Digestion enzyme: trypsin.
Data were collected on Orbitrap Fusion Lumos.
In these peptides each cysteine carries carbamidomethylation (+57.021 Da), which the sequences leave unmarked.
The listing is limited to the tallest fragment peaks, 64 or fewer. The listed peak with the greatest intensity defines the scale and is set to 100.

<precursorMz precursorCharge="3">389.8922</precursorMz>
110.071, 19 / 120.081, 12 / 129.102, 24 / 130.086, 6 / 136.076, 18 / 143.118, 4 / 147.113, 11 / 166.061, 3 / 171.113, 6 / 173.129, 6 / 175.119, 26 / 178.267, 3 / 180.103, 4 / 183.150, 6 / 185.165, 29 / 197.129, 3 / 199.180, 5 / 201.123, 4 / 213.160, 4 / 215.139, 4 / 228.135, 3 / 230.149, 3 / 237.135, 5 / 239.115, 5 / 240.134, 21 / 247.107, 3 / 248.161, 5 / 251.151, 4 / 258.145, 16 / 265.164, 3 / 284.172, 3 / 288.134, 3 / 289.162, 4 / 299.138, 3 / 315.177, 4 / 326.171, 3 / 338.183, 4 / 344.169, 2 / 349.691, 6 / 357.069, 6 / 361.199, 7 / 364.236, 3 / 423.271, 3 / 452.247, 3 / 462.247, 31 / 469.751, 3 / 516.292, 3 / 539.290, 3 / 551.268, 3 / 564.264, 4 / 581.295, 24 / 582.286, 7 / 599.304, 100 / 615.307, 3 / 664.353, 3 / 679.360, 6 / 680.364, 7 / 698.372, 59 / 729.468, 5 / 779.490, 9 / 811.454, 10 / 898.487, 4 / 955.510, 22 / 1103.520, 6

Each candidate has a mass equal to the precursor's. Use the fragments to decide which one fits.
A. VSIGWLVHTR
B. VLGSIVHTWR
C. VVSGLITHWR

B - VLGSIVHTWR. Per candidate, the matched b and y ions number 2 for A, 10 for B and 3 for C.

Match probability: 99%
Fragment annotation: 110.071: imm. H; 143.118: int. LG-28; 171.113: int. LG; 173.129: int. SI-28; 175.119: y1; 185.165: a2; 201.123: int. SI; 213.160: b2; 237.135: int. VH; 239.115: int. HT; 240.134: int. LGS-18; 258.145: int. LGS; 288.134: int. TW; 338.183: int. VHT; 344.169: y2-17; 349.691: y5^2+; 361.199: y2; 462.247: y3; 469.751: y8-17^2+; 581.295: y4-18; 599.304: y4; 680.364: y5-18; 698.372: y5; 811.454: y6; 898.487: y7; 955.510: y8